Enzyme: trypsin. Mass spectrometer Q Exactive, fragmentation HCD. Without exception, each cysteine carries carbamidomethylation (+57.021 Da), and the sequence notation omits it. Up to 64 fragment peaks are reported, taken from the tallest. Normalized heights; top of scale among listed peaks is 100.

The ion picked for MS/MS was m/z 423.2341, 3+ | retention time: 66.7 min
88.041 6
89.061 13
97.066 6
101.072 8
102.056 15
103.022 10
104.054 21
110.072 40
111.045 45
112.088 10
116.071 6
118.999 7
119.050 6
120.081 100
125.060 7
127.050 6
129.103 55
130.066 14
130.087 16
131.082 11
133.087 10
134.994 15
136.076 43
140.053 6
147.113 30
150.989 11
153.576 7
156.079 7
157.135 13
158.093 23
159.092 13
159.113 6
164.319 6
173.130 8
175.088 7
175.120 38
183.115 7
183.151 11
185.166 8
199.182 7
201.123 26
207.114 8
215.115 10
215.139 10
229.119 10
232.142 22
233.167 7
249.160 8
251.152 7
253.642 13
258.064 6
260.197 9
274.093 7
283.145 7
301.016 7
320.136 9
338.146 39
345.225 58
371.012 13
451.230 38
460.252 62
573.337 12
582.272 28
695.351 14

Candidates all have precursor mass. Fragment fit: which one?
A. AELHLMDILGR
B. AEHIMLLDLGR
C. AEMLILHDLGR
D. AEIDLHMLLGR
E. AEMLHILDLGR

Choice B, AEHIMLLDLGR. Totals of matched b and y ions: 6 for A, 9 for B, 4 for C, 3 for D and 7 for E.

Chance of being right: 0.99
Fragment ions:
- y1, 175.12
- y2, 232.14
- y3, 345.23
- y4, 460.25
- y5, 573.34
- b3, 338.15
- b4, 451.23
- b5, 582.27
- b6, 695.35
- y1-NH3, 158.09
- y2-NH3, 215.12
- b3-H2O, 320.14
- immonium D, 88.04
- immonium E, 102.06
- immonium M, 104.05
- immonium H, 110.07
- immonium R-NH3, 112.09